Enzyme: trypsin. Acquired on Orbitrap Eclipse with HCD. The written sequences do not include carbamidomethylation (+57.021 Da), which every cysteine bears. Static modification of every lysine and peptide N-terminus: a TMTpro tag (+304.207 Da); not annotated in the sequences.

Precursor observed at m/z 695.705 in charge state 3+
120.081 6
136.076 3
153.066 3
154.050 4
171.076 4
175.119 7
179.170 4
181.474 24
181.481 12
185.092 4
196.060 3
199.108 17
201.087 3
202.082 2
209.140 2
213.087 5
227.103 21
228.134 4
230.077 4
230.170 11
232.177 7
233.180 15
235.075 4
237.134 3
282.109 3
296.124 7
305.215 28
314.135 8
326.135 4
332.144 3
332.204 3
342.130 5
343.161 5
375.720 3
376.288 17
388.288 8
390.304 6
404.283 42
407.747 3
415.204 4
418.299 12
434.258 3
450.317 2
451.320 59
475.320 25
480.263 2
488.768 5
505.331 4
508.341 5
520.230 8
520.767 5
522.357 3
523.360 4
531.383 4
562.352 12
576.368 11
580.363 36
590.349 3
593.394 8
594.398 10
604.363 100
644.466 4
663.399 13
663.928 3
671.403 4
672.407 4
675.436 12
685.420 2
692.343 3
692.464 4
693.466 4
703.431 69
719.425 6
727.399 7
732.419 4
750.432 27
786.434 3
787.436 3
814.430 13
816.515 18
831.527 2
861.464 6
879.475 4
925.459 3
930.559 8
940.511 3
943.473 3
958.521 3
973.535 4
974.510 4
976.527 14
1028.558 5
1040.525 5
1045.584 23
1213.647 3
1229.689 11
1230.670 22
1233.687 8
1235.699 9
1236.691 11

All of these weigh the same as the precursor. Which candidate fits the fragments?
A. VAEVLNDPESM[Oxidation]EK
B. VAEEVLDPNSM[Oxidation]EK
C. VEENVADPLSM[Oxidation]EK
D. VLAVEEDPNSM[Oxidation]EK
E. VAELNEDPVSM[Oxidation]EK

The answer is A, VAEVLNDPESM[Oxidation]EK. Matched b and y ions per candidate: 14 for A, 7 for B, 5 for C, 6 for D and 7 for E.

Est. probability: 0.99
Ions assigned: 451.32 -> y1, 580.36 -> y2, 727.40 -> y3, 814.43 -> y4, 943.47 -> y5, 1040.53 -> y6, 520.77 -> y6^2+, 404.28 -> b1, 475.32 -> b2, 604.36 -> b3, 703.43 -> b4, 816.52 -> b5, 930.56 -> b6, 1045.58 -> b7, 562.35 -> y2-H2O, 663.40 -> y3-CH4SO, 750.43 -> y4-CH4SO, 879.48 -> y5-CH4SO, 925.46 -> y5-H2O, 976.53 -> y6-CH4SO, 488.77 -> y6-CH4SO^2+, 685.42 -> b4-H2O, 1028.56 -> b7-NH3, 376.29 -> a1, 576.37 -> a3, 675.44 -> a4, 185.09 -> DP-CO internal, 199.11 -> PE-CO internal, 201.09 -> AE internal, 202.08 -> ND-CO internal, 213.09 -> DP internal, 227.10 -> PE internal, 228.13 -> LN internal, 230.08 -> ND internal, 235.08 -> SM[Oxidation] internal, 296.12 -> PES-H2O internal, 314.14 -> PES internal, 342.13 -> DPE internal, 343.16 -> LND internal, 305.22 -> whole tag